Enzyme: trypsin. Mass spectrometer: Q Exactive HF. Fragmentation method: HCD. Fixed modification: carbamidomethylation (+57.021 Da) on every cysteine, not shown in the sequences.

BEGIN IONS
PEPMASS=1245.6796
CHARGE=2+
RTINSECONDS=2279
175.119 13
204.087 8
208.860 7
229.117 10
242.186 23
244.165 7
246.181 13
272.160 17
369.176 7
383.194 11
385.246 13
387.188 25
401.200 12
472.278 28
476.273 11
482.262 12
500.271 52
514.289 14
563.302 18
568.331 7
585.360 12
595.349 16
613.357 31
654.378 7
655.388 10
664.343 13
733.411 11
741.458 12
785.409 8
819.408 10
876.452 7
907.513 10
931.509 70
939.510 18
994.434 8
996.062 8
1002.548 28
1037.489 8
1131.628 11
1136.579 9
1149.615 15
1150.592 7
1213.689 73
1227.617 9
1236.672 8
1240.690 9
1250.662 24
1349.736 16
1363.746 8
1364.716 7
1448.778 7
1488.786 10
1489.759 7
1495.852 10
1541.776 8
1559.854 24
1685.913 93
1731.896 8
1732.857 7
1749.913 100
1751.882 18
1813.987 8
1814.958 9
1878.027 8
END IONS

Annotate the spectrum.
229.117 is b2, 242.186 is internal-LK, 246.181 is y2, 272.160 is internal-TGI, 369.176 is b4-H2O, 385.246 is internal-TGIL, 387.188 is b4, 472.278 is a5, 476.273 is y4, 482.262 is b5-H2O, 500.271 is b5, 563.302 is y5, 585.360 is a6, 595.349 is b6-H2O, 613.357 is b6, 733.411 is y7, 741.458 is b7, 907.513 is y18-CH4SO++, 931.509 is y9, 939.510 is y18++, 996.062 is y19++, 1002.548 is y10, 1131.628 is y22++, 1149.615 is y11, 1213.689 is prec-CH4SO++, 1236.672 is prec-H2O++, 1240.690 is b12, 1250.662 is y12, 1349.736 is y13, 1495.852 is b15-CH4SO, 1559.854 is b15, 1685.913 is y17-CH4SO, 1731.896 is y17-H2O, 1749.913 is y17, 1814.958 is b18, 1878.027 is y18

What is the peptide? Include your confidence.
VETGILKPGM(+15.99)VVTFAPTGLSTEVK, secure

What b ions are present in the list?
b2, b4, b5, b6, b7, b12, b15 and b18.

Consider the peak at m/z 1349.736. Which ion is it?
Peak m/z 1349.736 -> y13: the last 13 residues (VTFAPTGLSTEVK), charge 1+.